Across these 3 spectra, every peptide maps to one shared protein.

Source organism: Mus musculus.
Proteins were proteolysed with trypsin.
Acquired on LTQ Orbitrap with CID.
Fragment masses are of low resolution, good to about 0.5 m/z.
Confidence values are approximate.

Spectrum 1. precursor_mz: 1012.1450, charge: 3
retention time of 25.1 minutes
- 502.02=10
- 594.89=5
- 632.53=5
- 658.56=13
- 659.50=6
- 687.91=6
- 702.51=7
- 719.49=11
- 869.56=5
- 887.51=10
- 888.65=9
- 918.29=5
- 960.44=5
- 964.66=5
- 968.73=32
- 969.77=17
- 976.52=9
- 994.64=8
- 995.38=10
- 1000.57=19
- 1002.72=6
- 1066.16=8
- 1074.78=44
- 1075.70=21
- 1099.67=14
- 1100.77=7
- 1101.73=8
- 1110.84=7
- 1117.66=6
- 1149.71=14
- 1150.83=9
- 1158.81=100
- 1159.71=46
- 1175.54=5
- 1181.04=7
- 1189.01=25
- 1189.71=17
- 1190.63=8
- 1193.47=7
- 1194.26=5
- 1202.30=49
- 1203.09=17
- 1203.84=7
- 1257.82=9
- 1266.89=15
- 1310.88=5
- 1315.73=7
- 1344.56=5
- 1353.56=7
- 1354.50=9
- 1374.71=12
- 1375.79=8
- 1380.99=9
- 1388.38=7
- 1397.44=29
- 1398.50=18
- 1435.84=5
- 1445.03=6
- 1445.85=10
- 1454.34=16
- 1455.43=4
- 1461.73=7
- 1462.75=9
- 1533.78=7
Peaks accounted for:
y9++: 502.02
y11++: 594.89
b6: 632.53
y6: 658.56
b7-NH3: 702.51
b7: 719.49
b9-H2O: 869.56
b9: 887.51
y19++: 918.29
y20++: 968.73
y9: 1002.72
y22++: 1074.78
b11: 1099.67
b11 isotope: 1100.77
y10: 1117.66
y24-H2O++: 1149.71
y24++: 1158.81
b25++ or y11: 1189.01
y25++: 1202.30
y26++: 1266.89
y13: 1374.71
y13 isotope: 1375.79
b29++: 1380.99
y29-H2O++: 1388.38
y29++: 1397.44
b30-H2O++: 1435.84
y14: 1461.73
Candidates:
1. KLSSSESPAPDTGSSAASGEADTSRPGTQQK, probability 0.99

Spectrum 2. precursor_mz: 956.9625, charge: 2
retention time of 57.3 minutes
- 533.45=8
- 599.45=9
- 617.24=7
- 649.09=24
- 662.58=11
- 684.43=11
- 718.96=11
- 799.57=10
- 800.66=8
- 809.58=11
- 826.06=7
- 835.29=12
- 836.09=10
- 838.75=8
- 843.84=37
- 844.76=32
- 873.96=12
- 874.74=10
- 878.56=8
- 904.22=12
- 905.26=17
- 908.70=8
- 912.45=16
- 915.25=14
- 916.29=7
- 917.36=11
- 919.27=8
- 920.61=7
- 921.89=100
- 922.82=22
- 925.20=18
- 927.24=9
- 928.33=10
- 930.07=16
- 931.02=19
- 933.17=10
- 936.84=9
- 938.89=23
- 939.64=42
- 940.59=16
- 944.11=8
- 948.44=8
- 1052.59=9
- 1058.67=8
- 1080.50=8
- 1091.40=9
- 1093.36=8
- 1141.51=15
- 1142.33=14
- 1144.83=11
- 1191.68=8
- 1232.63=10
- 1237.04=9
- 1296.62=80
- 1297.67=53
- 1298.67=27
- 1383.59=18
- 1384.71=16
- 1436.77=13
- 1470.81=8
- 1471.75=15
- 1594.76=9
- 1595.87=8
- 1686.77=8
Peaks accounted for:
y5: 533.45
b6-H2O: 599.45
b6: 617.24
y11++: 649.09
y6: 662.58
y7: 809.58
y15++: 843.84
y8-H2O: 920.61
y9: 1052.59
y11: 1296.62
y11 isotope: 1297.67
y12: 1383.59
y12 isotope: 1384.71
y13: 1470.81
b14: 1594.76
b14 isotope: 1595.87
y15: 1686.77
Candidates:
1. LISESSPM[+15.9949]NEFETLTAK, probability 0.99

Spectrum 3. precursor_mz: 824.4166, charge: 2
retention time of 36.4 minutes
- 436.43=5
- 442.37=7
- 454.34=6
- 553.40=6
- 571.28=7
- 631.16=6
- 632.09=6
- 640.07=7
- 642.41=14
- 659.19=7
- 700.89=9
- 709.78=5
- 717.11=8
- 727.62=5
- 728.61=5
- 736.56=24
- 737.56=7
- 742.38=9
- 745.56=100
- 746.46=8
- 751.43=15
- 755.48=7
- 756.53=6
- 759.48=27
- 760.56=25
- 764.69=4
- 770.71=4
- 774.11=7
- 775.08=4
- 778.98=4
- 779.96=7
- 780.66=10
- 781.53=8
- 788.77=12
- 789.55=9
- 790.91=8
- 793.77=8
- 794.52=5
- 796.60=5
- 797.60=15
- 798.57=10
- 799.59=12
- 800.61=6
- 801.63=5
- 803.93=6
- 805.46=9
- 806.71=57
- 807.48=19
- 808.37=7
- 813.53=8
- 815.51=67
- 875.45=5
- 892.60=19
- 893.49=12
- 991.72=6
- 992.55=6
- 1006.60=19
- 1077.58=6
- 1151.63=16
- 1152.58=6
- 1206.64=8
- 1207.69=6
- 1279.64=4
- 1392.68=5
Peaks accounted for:
y4: 442.37
y5-H2O: 553.40
y5: 571.28
y6: 642.41
b13++: 700.89
y13-H2O++: 736.56
y13++: 745.56
b14++: 751.43
y7: 755.48
precursor-H2O++: 815.51
y8: 892.60
y9: 991.72
b9: 1006.60
b10: 1077.58
y10: 1151.63
y10 isotope: 1152.58
b11: 1206.64
b11 isotope: 1207.69
y11: 1279.64
y12: 1392.68
Candidates:
1. ASPLQC[+57.0215]VHIAEGHTK, probability 0.99

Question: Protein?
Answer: Kinesin-like protein KIF21A (Kif21a, Q9QXL2).